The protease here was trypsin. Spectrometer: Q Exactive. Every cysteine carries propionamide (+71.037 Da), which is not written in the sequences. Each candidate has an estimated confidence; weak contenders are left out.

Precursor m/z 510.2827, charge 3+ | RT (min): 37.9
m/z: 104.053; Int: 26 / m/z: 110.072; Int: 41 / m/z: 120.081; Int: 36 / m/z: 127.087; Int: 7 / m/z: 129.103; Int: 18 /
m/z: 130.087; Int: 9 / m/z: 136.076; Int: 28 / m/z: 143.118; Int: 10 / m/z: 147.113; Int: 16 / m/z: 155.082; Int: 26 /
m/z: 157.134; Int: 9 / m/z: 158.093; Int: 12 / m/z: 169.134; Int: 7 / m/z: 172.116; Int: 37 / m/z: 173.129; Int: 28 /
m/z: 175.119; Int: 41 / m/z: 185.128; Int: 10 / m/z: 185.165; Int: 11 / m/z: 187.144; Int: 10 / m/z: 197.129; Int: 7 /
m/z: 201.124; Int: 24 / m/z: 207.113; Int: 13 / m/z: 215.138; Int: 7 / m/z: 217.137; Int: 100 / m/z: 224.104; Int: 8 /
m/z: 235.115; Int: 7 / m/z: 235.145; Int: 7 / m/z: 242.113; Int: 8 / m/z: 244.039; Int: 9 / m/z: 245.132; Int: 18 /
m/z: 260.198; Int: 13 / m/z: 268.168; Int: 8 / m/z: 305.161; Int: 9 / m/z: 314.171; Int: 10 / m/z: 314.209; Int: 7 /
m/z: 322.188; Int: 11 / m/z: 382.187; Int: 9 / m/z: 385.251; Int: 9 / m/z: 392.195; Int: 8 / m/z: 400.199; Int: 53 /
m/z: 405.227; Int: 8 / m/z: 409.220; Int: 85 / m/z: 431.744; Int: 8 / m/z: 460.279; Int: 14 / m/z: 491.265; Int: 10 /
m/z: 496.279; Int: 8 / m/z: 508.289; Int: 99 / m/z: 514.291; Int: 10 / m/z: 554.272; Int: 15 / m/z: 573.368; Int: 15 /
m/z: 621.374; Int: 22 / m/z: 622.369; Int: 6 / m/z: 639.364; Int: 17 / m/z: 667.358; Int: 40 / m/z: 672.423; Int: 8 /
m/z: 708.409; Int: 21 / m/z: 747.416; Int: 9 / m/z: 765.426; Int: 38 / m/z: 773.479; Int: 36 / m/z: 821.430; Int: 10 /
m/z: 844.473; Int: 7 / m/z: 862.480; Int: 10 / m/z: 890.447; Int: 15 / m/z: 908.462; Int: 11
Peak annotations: 175.119 -> y1; 322.188 -> y2; 409.220 -> y3; 508.289 -> y4; 621.374 -> y5; 708.409 -> y6; 765.426 -> y7; 862.480 -> y8; 431.744 -> y8(2+); 400.199 -> b3; 554.272 -> b5; 667.358 -> b6; 821.430 -> b8; 908.462 -> b9; 158.093 -> y1-17; 305.161 -> y2-17; 392.195 -> y3-17; 491.265 -> y4-17; 747.416 -> y7-18; 844.473 -> y8-18; 245.132 -> b2-18; 382.187 -> b3-18; 890.447 -> b9-18; 235.145 -> a2; 639.364 -> a6; 127.087 -> internal PG-28; 155.082 -> internal PG; 173.129 -> internal SL-28; 201.124 -> internal SL; 224.104 -> internal PGS-18; 242.113 -> internal PGS; 268.168 -> internal PGL; 405.227 -> internal HPGL; 110.072 -> Imm-H; 120.081 -> Imm-F; 136.076 -> Imm-Y
First choice: YVHPGLPGSLVSFR (prob. 99%)
Error: +4.2 ppm; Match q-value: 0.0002; Order not fixed by the main ion series: Y1-H3, P4-G5